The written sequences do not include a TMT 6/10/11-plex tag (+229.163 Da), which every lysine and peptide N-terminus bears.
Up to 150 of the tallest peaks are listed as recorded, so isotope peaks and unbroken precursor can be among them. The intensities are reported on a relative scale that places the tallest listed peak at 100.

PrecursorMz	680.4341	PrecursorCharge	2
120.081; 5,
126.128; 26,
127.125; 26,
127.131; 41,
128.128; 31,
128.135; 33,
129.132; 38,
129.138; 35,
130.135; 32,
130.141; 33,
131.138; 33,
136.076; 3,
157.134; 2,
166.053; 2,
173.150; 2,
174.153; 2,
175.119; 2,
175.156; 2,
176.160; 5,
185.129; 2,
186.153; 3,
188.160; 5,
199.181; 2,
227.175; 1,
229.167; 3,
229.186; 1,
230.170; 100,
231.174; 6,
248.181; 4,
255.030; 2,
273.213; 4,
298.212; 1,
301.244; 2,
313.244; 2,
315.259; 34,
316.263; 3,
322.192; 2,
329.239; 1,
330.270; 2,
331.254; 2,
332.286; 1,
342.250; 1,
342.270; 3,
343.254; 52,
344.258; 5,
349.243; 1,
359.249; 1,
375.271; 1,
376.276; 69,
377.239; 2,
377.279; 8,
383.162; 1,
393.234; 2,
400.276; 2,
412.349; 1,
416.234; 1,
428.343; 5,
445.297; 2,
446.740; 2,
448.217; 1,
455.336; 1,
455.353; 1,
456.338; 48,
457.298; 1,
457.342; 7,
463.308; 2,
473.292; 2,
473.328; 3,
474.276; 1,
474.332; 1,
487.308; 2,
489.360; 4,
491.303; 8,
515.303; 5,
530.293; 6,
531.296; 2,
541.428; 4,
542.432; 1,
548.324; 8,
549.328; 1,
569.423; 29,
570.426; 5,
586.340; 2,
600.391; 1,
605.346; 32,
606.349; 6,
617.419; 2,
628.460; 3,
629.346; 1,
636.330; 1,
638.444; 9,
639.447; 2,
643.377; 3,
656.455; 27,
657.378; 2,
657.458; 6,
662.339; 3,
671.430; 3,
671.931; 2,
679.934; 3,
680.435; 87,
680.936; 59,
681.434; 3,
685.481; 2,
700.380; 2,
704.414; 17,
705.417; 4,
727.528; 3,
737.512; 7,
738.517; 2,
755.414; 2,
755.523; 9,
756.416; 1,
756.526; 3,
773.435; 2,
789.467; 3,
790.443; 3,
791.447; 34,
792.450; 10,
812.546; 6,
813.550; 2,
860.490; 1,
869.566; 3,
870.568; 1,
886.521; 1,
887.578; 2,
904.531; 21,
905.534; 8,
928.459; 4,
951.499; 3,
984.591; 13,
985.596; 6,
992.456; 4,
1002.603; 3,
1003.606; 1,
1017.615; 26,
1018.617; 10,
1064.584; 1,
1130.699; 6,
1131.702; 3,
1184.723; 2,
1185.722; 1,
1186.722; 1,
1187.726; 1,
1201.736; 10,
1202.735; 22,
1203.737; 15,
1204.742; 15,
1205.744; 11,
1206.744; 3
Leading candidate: ILLSVGGDK 0.99
Monoisotopic mass: 1358.8539 Da
Error: -0.2 ppm
Share of listed intensity explained: 82%
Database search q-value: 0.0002
Observed mass: 1358.854 Da
Stretches of unproven order: none
Peaks accounted for: reporter at 126.128, reporter at 127.125, reporter at 127.131, reporter at 128.128, reporter at 128.135, reporter at 129.132, reporter at 129.138, reporter at 130.135, reporter at 130.141, reporter at 131.138, int. LL-CO at 199.181, int. LL at 227.175, tag ion at 230.170, tag ion isotope at 231.174, a1 at 315.259, a1 isotope at 316.263, b1 at 343.254, b1 isotope at 344.258, y1-NH3 at 359.249, y1 at 376.276, y1 isotope at 377.279, a2 at 428.343, b2 at 456.338, b2 isotope at 457.342, y2-H2O at 473.292, y2-NH3 at 474.276, y2 at 491.303, a3 at 541.428, a3 isotope at 542.432, y3 at 548.324, y3 isotope at 549.328, b3 at 569.423, b3 isotope at 570.426, y4 at 605.346, y4 isotope at 606.349, a4 at 628.460, b4-H2O at 638.444, b4-H2O isotope at 639.447, b4 at 656.455, b4 isotope at 657.458, precursor-H2O++ at 671.430, precursor-H2O++ isotope at 671.931, precursor++ at 680.435, precursor++ isotope at 680.936, precursor++ 2nd isotope at 681.434, y5 at 704.414, y5 isotope at 705.417, a5 at 727.528, b5-H2O at 737.512, b5-H2O isotope at 738.517, b5 at 755.523, b5 isotope at 756.526, y6-H2O at 773.435, y6 at 791.447, y6 isotope at 792.450, b6 at 812.546, b6 isotope at 813.550, b7 at 869.566, b7 isotope at 870.568, y7-H2O at 886.521, y7 at 904.531, y7 isotope at 905.534, b8 at 984.591, b8 isotope at 985.596, y8 at 1017.615, y8 isotope at 1018.617

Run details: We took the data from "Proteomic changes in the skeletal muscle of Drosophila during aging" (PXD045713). The analysed material came from Drosophila melanogaster. Conditions of this sample: run type: fraction series; strain: w1118; material: thorax (skeletal muscle), male; mixed conditions: age 1 week and 8 weeks; fraction: 15. Proteins were subjected to digestion with trypsin. Setup: Orbitrap Fusion, HCD.